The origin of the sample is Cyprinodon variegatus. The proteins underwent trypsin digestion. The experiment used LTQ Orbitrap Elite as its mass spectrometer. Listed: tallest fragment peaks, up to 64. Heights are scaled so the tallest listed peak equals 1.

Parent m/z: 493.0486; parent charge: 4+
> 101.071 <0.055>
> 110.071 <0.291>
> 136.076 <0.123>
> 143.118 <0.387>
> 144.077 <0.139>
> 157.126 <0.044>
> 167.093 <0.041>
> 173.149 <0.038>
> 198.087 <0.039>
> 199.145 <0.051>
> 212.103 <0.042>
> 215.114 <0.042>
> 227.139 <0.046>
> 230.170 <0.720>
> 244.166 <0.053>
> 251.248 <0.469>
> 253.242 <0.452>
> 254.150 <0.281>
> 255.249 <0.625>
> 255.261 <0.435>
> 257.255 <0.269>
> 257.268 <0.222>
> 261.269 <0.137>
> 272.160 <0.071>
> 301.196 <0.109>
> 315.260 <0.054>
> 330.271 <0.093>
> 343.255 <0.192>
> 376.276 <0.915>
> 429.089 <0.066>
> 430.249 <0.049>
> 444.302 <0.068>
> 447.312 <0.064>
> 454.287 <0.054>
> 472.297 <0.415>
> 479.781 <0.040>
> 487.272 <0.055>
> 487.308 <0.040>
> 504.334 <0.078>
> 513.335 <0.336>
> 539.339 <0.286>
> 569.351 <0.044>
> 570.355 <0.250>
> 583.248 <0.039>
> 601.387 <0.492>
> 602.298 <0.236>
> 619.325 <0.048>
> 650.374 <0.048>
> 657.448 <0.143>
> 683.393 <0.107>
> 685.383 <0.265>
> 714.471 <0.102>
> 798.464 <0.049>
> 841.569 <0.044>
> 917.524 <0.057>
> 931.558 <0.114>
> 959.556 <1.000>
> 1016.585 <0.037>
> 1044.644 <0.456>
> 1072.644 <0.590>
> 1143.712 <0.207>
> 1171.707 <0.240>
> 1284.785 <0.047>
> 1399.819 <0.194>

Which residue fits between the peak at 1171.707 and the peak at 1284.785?
The interval measures 113.078 and matches leucine or isoleucine (L/I), residue mass 113.084.

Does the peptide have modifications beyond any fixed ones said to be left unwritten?
Yes (a TMT 6/10/11-plex tag on the N-terminus, a TMT 6/10/11-plex tag on K5 and a TMT 6/10/11-plex tag on K12).

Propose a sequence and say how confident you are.
(tmt)-AEGDK(tmt)LVIDGHK(tmt) [secure]

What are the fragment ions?
y1 +K(tmt) = 376.276, y2 +H = 513.335, y3 +G = 570.355, y4 +D = 685.383, y5 +I = 798.464, b2 +(tmt)-AE = 430.249, b3 +G = 487.272, b4 +D = 602.298, b5 +K(tmt) = 959.556, b6 +L = 1072.644, b7 +V = 1171.707, b8 +I = 1284.785, b9 +D = 1399.819, a5 = 931.558, a6 = 1044.644, a7 = 1143.712, imm. H = 110.071, intact tag = 230.170

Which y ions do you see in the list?
y1, y2, y3, y4 and y5.

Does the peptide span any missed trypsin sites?
Number missed: 1, directly after K5.

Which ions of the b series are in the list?
b2, b3, b4, b5, b6, b7, b8 and b9.

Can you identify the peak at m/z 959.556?
You are looking at b5 at m/z 959.556, which corresponds to the first 5 residues (AEGDK), charge 1+.